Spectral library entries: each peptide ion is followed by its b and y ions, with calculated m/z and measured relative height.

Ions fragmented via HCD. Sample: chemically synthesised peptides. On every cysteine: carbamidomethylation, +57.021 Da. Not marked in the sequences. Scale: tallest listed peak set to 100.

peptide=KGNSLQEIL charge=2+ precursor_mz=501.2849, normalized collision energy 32
132.102 30 y_1
186.124 1 b_2
245.186 9 y_2
250.645 2 b_5^2
300.167 2 b_3
314.674 6 b_6^2
374.229 1 y_3
379.196 6 b_7^2
387.199 6 b_4
500.283 24 b_5
628.341 30 b_6
757.384 100 b_7
870.468 19 b_8

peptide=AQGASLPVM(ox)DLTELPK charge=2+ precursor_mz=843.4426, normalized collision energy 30
147.113 2 y_1
200.103 16 b_2
244.166 17 y_2
257.124 21 b_3
328.162 8 b_4
357.250 5 y_3
415.194 4 b_5
486.292 2 y_4
528.278 8 b_6
579.807 21 y_10^2
587.340 4 y_5
636.349 7 y_11^2
700.424 4 y_6
815.451 4 y_7
962.486 5 y_8
1061.555 4 y_9
1158.608 100 y_10
1271.692 10 y_11
1358.724 16 y_12
1429.761 2 y_13
1486.782 12 y_14

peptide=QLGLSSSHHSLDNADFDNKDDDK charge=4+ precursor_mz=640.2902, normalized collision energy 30
147.113 22 y_1
242.150 14 b_2
262.140 53 y_2
367.669 11 y_6^2
377.167 11 y_3
492.194 8 y_4
498.717 39 y_8^2
629.270 11 y_16^3
648.771 12 y_11^2
687.291 20 y_18^3
716.302 100 y_19^3
734.332 12 y_6
753.996 13 y_20^3
773.004 65 y_21^3
806.342 20 y_14^2
810.698 12 y_22^3
849.358 17 y_7
943.401 11 y_16^2
996.427 19 y_8

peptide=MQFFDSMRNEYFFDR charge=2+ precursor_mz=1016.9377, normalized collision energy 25
175.119 56 y_1
260.106 15 b_2
407.175 7 b_3
573.770 3 y_8^2
584.283 3 y_4
669.270 4 b_5
682.806 100 y_10^2
747.346 21 y_5
876.389 4 y_6
990.432 6 y_7
1043.444 4 b_8
1157.487 5 b_9
1286.529 11 b_10
1449.593 5 b_11
1596.661 5 b_12
1743.729 4 b_13
1858.756 22 b_14

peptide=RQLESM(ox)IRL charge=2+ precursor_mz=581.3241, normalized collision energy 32
132.102 10 y_1
285.167 16 b_2
288.203 12 y_2
307.666 6 b_5^2
398.251 10 b_3
401.287 18 y_3
515.777 86 b_8^2
527.294 100 b_4
548.323 13 y_4
614.326 32 b_5
635.354 31 y_5
761.361 66 b_6
764.397 11 y_6
874.445 29 b_7
877.481 19 y_7
1005.540 35 y_8

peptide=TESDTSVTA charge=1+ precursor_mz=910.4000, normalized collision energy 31
231.098 100 b_2
318.130 44 b_3
433.157 96 b_4
534.204 44 b_5
621.236 53 b_6

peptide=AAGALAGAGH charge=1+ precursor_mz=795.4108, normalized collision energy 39
143.081 6 b_2
156.077 100 y_1
200.103 28 b_3
213.098 43 y_2
271.140 29 b_4
284.135 14 y_3
341.157 26 y_4
384.224 15 b_5
412.194 18 y_5
525.278 9 y_6

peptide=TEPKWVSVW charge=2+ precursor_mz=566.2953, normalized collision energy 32
205.097 100 y_1
231.098 48 b_2
304.166 12 y_2
328.150 1 b_3
391.198 2 y_3
451.250 14 y_7^2
456.245 2 b_4
642.325 7 b_5
676.345 3 y_5
741.393 7 b_6
804.440 3 y_6
828.425 13 b_7
901.493 43 y_7
927.493 11 b_8